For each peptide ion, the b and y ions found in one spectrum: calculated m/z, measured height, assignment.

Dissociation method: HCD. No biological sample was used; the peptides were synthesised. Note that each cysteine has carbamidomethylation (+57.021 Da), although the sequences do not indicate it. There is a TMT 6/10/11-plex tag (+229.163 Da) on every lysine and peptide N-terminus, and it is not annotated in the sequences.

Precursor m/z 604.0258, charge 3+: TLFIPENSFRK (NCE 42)
266.692; 1 "y_2^2+"
331.218; 56 "b_1"
340.226; 6 "y_3^2+"
376.276; 62 "y_1"
383.742; 6 "y_4^2+"
440.764; 32 "y_5^2+"
444.302; 73 "b_2"
532.377; 2 "y_2"
553.811; 31 "y_7^2+"
591.370; 100 "b_3"
610.353; 9 "y_8^2+"
679.445; 2 "y_3"
683.888; 8 "y_9^2+"
704.454; 37 "b_4"
717.901; 2 "b_10^2+"
740.430; 7 "y_10^2+"
766.477; 2 "y_4"
880.520; 4 "y_5"
930.550; 3 "b_6"
1009.563; 4 "y_6"
1044.593; 1 "b_7"
1106.616; 43 "y_7"
1219.700; 6 "y_8"
1366.768; 3 "y_9"
1479.852; 2 "y_10"

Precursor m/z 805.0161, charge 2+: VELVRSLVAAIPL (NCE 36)
229.155; 80 "y_2"
329.239; 9 "b_1"
342.239; 2 "y_3"
457.287; 2 "b_6^2+"
458.281; 3 "b_2"
513.829; 3 "b_7^2+"
563.363; 8 "b_8^2+"
571.365; 2 "b_3"
598.882; 33 "b_9^2+"
634.400; 100 "b_10^2+"
670.434; 3 "b_4"
690.942; 42 "b_11^2+"
739.469; 3 "b_12^2+"
1196.756; 5 "b_9"
1267.794; 23 "b_10"
1280.794; 3 "y_12"
1380.878; 14 "b_11"

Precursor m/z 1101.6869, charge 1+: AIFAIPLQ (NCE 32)
260.160; 6 "y_2"
301.207; 29 "b_1"
414.291; 49 "b_2"
470.297; 13 "y_4"
541.334; 4 "y_5"
561.360; 88 "b_3"
632.397; 100 "b_4"
842.534; 12 "b_6"

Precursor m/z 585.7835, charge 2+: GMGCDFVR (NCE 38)
175.119; 77 "y_1"
274.187; 7 "y_2"
287.192; 12 "b_1"
418.232; 14 "b_2"
421.256; 83 "y_3"
475.254; 9 "b_3"
536.283; 4 "y_4"
635.284; 9 "b_4"
696.313; 1 "y_5"
750.311; 100 "b_5"
753.335; 7 "y_6"
884.375; 4 "y_7"
897.380; 26 "b_6"
996.448; 8 "b_7"

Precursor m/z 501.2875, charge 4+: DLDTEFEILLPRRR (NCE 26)
175.119; 5 "y_1"
292.691; 2 "y_4^2+"
308.547; 1 "y_7^3+"
345.197; 3 "b_1"
349.233; 6 "y_5^2+"
400.584; 17 "y_9^3+"
405.775; 22 "y_6^2+"
458.281; 12 "b_2"
462.317; 51 "y_7^2+"
477.281; 2 "y_11^3+"
526.838; 71 "y_8^2+"
573.308; 33 "b_3"
600.372; 100 "y_9^2+"
664.893; 15 "y_10^2+"
674.356; 23 "b_4"
715.417; 3 "y_11^2+"
803.398; 26 "b_5"
950.467; 2 "b_6"
1079.509; 1 "b_7"